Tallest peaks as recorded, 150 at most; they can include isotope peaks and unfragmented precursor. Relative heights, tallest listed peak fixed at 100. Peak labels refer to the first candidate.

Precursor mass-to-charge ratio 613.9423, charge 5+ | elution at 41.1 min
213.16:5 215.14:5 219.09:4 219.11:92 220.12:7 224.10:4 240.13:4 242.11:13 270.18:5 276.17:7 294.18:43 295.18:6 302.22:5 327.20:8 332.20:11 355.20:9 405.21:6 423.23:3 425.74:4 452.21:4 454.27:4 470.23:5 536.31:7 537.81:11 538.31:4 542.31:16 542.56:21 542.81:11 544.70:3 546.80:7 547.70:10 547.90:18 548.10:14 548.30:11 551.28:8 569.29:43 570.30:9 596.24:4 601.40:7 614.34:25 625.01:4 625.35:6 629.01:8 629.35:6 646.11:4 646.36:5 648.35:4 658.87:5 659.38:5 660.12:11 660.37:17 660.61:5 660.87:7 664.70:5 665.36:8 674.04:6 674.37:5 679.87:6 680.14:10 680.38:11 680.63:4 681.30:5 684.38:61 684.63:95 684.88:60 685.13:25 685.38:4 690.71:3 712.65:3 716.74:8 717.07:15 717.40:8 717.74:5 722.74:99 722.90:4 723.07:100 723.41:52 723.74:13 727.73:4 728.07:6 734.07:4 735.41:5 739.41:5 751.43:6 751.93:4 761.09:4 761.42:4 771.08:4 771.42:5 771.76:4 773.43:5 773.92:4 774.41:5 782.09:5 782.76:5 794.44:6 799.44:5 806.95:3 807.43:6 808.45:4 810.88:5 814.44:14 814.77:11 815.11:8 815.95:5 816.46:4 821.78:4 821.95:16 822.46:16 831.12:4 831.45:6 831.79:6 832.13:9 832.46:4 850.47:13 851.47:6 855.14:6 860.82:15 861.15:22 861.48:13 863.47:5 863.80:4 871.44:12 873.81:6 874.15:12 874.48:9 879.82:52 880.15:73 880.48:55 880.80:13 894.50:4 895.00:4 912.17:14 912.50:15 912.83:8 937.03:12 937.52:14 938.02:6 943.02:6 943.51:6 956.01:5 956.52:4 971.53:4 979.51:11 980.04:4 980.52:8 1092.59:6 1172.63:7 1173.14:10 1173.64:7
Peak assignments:
b2 219.11
b2 M+1 220.12
internal-PGS-H2O 224.10
internal-PGS 242.11
y2-H2O 276.17
y2 294.18
y2 M+1 295.18
b3 332.20
internal-LPGS 355.20
y3-H2O 405.21
y3 423.23
y7^2 425.74
internal-PGSLV 454.27
y4 536.31
y9^2 546.80
y24^5 547.70
y24^5 M+1 547.90
y24^5 M+2 548.10
y24^5 M+3 548.30
internal-PGSLVD 569.29
internal-PGSLVD M+1 570.30
y5 665.36
y18^3 722.74
y18^3 M+1 723.07
y18^3 M+2 723.41
y18^3 M+3 723.74
b20^3 739.41
y19^3 761.09
y19^3 M+1 761.42
y7 850.47
y7 M+1 851.47
y22^3 860.82
y22^3 M+1 861.15
y22^3 M+2 861.48
y23^3 879.82
y23^3 M+1 880.15
y23^3 M+2 880.48
y24^3 912.17
y24^3 M+1 912.50
y24^3 M+2 912.83
y16^2 956.01
y16^2 M+1 956.52
y8 979.51
y8 M+1 980.52
y9 1092.59
Candidate: AFLPGSLVDVRPVRDTLHLEGKELEFK, probability 0.99
Theoretical neutral mass: 3064.6710 Da
Precursor error: +1.4 ppm
Backbone bonds with an ion: 14 of 26

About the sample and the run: Cleaved with trypsin. Acquisition: HCD on Q Exactive HF.